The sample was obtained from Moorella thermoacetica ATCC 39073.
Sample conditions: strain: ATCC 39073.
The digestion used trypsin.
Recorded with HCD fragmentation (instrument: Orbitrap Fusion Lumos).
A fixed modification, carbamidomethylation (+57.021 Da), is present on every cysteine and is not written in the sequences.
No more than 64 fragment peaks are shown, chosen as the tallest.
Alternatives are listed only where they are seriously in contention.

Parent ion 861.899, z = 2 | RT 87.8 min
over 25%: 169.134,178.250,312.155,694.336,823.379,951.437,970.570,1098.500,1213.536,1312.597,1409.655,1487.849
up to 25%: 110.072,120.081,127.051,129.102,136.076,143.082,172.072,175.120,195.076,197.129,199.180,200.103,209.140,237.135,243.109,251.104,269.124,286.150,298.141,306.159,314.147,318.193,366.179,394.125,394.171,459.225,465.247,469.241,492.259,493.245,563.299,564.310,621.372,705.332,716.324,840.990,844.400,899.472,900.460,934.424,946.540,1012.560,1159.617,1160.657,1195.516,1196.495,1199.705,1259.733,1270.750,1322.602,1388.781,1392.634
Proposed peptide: AAGNPVDFQEMASVMR
P(correct): 99%
Alternative assignments: -
Molecular formula: C72H115N21O24S2 | Theoretical neutral mass: 1721.7865 Da | Explained intensity: 63% | Bond coverage: 13 of 15 | Stretches of unproven order: S13-V14
Fragment annotation:
ion	m/z
y10	1213.54
y12	1409.66
y9	1098.50
y8	951.44
PV-CO internal	169.13
PVD internal	312.16
y7	823.38
y6	694.34
y11	1312.60
y1	175.12
GNP internal	269.12
b2	143.08
b4	314.15
y4	492.26
PV internal	197.13
y5	563.30
y12(2+)	705.33
b5-NH3	394.17
b6-NH3	493.25
b3	200.10
AGN internal	243.11
y2	306.16
GN internal	172.07
imm. F	120.08
a4	286.15
y12-NH3	1392.63
PVDFQE internal	716.32
PVDF internal	459.23
y10-H2O	1195.52